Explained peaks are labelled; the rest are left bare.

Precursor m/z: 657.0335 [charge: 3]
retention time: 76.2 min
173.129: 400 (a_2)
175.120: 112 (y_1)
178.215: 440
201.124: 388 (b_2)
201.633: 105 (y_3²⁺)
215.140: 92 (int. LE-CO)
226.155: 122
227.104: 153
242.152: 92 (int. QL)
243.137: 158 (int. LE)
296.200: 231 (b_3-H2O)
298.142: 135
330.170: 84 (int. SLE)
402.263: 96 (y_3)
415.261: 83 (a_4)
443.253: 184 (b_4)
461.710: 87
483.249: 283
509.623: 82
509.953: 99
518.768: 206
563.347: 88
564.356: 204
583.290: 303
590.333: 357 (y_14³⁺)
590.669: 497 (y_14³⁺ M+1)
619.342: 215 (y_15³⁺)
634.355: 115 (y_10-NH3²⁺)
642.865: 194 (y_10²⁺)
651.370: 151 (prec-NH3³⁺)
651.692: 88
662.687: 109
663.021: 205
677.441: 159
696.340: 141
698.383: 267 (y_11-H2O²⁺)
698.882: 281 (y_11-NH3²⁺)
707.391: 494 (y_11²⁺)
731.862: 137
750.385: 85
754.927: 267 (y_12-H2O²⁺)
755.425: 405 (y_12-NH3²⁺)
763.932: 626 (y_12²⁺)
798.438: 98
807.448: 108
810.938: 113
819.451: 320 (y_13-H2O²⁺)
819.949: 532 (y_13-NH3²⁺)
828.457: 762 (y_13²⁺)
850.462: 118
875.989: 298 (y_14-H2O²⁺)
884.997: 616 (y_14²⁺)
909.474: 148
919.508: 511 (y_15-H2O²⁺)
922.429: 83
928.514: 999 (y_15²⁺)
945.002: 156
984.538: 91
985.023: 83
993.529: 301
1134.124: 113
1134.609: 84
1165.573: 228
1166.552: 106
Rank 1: LSLEIEQLELQRDRAR
Chance of being right: 0.99
Molecular formula: C83H145N27O28
Calculated mass: 1968.0752 Da
Precursor mass error: +1.7 ppm
Matched intensity: 67%
Bonds covered: 8 of 15
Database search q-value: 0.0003
Observed mass: 1968.079 Da
Residues the ladder does not order: Q7-D13, R14-A15

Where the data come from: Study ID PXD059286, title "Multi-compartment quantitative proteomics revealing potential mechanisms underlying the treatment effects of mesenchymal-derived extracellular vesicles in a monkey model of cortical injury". Species: Macaca mulatta. The sample: material: depleted plasma; health: cortical injury of primary motor cortex; time: 14 days after injury (before second infusion). Digest: trypsin. Instrument = Orbitrap Fusion Lumos; fragmentation = HCD.